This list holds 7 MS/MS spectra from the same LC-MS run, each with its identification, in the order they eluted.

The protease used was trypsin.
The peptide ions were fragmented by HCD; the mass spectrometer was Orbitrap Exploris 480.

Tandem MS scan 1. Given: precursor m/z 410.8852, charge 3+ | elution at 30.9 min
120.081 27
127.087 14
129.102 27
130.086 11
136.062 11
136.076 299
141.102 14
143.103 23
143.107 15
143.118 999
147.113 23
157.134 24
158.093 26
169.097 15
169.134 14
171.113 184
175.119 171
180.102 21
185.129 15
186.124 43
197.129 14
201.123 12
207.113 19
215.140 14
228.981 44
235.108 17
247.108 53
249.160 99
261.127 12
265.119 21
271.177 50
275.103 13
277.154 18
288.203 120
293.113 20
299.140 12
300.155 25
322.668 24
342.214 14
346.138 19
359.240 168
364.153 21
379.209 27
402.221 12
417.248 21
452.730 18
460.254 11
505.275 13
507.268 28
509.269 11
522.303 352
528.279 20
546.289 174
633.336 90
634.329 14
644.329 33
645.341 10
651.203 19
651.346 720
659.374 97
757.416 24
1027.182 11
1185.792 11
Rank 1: NVLM[Oxidation]LHQGFR 90%
Molecular formula: C54H87N17O14S | Observed mass: 1229.634 Da
Assignments:
- 175.119: y1
- 379.209: y3
- 507.268: y4
- 644.329: y5
- 322.668: y5^2
- 757.416: y6
- 452.730: y7^2
- 509.269: y8^2
- 158.093: y1-NH3
- 186.124: a2
- 120.081: imm F

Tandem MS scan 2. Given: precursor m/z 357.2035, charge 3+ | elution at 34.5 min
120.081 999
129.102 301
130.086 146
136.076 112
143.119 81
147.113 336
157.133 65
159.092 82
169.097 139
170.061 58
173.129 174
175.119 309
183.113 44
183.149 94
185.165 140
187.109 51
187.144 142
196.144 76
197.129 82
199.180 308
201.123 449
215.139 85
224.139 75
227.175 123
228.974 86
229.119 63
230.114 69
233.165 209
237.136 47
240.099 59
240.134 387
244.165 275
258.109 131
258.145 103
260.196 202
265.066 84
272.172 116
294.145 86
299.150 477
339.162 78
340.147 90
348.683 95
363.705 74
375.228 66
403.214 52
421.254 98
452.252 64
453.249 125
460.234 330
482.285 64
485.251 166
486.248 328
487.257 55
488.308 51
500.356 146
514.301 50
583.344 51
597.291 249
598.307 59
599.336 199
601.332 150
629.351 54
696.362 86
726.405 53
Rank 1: FILVHGPMR 98%
Molecular formula: C50H80N14O10S | Observed mass: 1068.589 Da
Assignments:
- 175.119: y1
- 403.214: y3
- 460.234: y4
- 597.291: y5
- 299.150: y5^2
- 696.362: y6
- 348.683: y6^2
- 453.249: y8-NH3^2
- 233.165: a2
- 120.081: imm F

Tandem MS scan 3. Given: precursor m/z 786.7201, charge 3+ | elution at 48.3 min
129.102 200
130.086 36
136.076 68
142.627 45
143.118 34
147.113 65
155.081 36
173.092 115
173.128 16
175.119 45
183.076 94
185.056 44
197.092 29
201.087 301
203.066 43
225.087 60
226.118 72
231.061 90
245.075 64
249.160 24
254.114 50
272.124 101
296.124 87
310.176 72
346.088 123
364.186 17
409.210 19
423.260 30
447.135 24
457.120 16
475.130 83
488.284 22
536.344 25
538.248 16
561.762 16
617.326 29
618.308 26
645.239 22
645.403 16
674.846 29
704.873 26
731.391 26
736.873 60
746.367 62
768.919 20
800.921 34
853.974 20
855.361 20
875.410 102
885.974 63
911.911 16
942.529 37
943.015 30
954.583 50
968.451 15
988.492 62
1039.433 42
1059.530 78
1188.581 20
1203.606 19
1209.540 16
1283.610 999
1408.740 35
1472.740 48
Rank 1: DDDELGIKPM[Oxidation]NC[Carbamidomethyl]PAHILIYK 99%
Molecular formula: C103H164N26O33S2 | Observed mass: 2357.138 Da
Assignments:
- 147.113: y1
- 310.176: y2
- 423.260: y3
- 536.344: y4
- 954.583: y8
- 1472.740: y12
- 736.873: y12^2
- 800.921: y13^2
- 885.974: y15^2
- 231.061: b2
- 346.088: b3
- 475.130: b4
- 645.239: b6
- 855.361: b15^2
- 911.911: b16^2
- 968.451: b17^2
- 129.102: y1-H2O
- 130.086: y1-NH3
- 1408.740: y12-CH4SO
- 704.873: y12-CH4SO^2
- 768.919: y13-CH4SO^2
- 853.974: y15-CH4SO^2
- 457.120: b4-H2O
- 203.066: a2
- 447.135: a4
- 136.076: imm Y

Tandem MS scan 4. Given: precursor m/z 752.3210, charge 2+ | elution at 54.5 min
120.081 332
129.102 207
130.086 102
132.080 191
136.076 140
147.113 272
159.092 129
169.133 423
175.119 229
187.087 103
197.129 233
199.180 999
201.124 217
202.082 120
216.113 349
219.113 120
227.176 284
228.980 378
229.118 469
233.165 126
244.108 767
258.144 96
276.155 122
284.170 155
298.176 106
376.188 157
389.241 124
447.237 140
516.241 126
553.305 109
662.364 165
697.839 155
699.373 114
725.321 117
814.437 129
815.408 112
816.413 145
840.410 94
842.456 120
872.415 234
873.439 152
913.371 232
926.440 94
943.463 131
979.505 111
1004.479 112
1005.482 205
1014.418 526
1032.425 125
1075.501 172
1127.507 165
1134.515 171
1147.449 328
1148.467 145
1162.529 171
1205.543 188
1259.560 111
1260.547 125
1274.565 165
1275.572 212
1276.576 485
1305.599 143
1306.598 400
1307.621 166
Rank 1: GWIDC[Carbamidomethyl]FYDYHK 99%
Molecular formula: C71H90N16O19S | Observed mass: 1502.627 Da
Assignments:
- 147.113: y1
- 284.170: y2
- 447.237: y3
- 725.321: y5
- 1032.425: y7
- 1147.449: y8
- 1260.547: y9
- 244.108: b2
- 129.102: y1-H2O
- 130.086: y1-NH3
- 1014.418: y7-H2O
- 216.113: a2
- 120.081: imm F
- 136.076: imm Y
- 159.092: imm W

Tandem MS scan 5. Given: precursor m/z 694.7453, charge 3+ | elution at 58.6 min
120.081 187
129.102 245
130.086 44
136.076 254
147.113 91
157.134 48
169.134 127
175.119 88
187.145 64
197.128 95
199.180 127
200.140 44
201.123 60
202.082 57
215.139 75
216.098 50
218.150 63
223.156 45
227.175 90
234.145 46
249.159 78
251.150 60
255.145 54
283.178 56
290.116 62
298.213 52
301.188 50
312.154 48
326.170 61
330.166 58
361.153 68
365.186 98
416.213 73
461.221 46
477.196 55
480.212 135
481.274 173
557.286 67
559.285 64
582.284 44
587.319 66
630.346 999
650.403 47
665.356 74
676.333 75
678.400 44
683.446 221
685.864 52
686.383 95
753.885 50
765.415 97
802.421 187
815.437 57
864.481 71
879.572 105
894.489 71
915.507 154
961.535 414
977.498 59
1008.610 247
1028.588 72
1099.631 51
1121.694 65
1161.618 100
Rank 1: KLLLSGAPVEIPVDFKVEK 90%
Molecular formula: C98H164N22O27 | Observed mass: 2081.214 Da
Assignments:
- 147.113: y1
- 765.415: y6
- 864.481: y7
- 961.535: y8
- 481.274: y8^2
- 683.446: b7
- 879.572: b9
- 1008.610: b10
- 1121.694: b11
- 129.102: y1-H2O
- 130.086: y1-NH3
- 169.134: b3-H2O^2
- 650.403: b13-H2O^2
- 216.098: internal-SGA
- 312.154: internal-PVD
- 326.170: internal-PVE
- 686.383: internal-PVDFKV
- 120.081: imm F
Likely interfering peptide: TGMALLHTLFER, charge 2, m/z 694.87; its peaks: y1 175.119, b3 290.116, b4 361.153, b6 587.319, y6 802.421, y7 915.507, y8 1028.588, y9 1099.631

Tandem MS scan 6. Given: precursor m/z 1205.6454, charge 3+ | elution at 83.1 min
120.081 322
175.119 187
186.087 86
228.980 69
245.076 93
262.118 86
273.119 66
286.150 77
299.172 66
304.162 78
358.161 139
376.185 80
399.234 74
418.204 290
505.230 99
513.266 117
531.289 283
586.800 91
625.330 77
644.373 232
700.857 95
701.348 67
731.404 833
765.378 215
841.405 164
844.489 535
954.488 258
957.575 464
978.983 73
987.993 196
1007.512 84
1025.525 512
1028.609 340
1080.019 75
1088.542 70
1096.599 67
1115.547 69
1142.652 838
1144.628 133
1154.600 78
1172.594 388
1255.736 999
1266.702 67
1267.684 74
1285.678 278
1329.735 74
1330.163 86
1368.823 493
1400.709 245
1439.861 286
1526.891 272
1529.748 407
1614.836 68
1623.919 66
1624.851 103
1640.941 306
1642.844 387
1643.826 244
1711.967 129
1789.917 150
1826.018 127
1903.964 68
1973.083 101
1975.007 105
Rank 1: ERLPESELAFLDEIFNANSAILNALLSLLNER 99%
Molecular formula: C161H260N42O52 | Observed mass: 3613.914 Da
Assignments:
- 175.119: y1
- 304.162: y2
- 418.204: y3
- 531.289: y4
- 644.373: y5
- 731.404: y6
- 844.489: y7
- 957.575: y8
- 1028.609: y9
- 1142.652: y10
- 1255.736: y11
- 1368.823: y12
- 1439.861: y13
- 1526.891: y14
- 1640.941: y15
- 1711.967: y16
- 1826.018: y17
- 1973.083: y18
- 286.150: b2
- 399.234: b3
- 625.330: b5
- 841.405: b7
- 954.488: b8
- 1025.525: b9
- 513.266: b9^2
- 1172.594: b10
- 586.800: b10^2
- 1285.678: b11
- 1400.709: b12
- 700.857: b12^2
- 1529.748: b13
- 765.378: b13^2
- 1642.844: b14
- 1789.917: b15
- 987.993: b17^2
- 1623.919: y15-NH3
- 1007.512: b9-H2O
- 978.983: b17-H2O^2
- 1080.019: b19-NH3^2
- 1614.836: a14
- 186.087: internal-NA
- 245.076: internal-DE
- 262.118: internal-FN
- 273.119: internal-ANS
- 299.172: internal-LNA
- 358.161: internal-LDE
- 376.185: internal-FLD
- 505.230: internal-FLDE
- 120.081: imm F

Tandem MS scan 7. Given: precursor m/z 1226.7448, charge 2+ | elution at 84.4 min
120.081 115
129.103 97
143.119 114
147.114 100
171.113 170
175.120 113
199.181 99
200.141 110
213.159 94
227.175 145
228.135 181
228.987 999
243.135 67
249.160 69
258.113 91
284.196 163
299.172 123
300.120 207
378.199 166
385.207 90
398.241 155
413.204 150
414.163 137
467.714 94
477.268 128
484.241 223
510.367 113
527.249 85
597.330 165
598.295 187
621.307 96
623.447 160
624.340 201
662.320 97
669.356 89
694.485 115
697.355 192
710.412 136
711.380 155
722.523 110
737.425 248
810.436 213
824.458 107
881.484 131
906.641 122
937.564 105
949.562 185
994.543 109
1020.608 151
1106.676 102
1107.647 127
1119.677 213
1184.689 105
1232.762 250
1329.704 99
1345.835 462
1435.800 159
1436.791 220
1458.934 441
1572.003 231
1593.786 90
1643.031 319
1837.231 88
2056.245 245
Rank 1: VAINPSDIAIIIIVALVLFVGSSK 99%
Molecular formula: C116H198N26O31 | Observed mass: 2451.475 Da
Assignments:
- 147.114: y1
- 378.199: y4
- 477.268: y5
- 624.340: y6
- 737.425: y7
- 949.562: y9
- 1020.608: y10
- 1119.677: y11
- 1232.762: y12
- 1345.835: y13
- 1458.934: y14
- 1572.003: y15
- 1643.031: y16
- 171.113: b2
- 284.196: b3
- 398.241: b4
- 697.355: b7
- 810.436: b8
- 881.484: b9
- 994.543: b10
- 1107.647: b11
- 129.103: y1-H2O
- 143.119: a2
- 669.356: a7
- 199.181: internal-II-CO
- 200.141: internal-IN-CO
- 213.159: internal-IV
- 227.175: internal-II
- 228.135: internal-IN
- 299.172: internal-AIN
- 300.120: internal-PSD
- 413.204: internal-PSDI
- 414.163: internal-NPSD
- 484.241: internal-PSDIA
- 120.081: imm F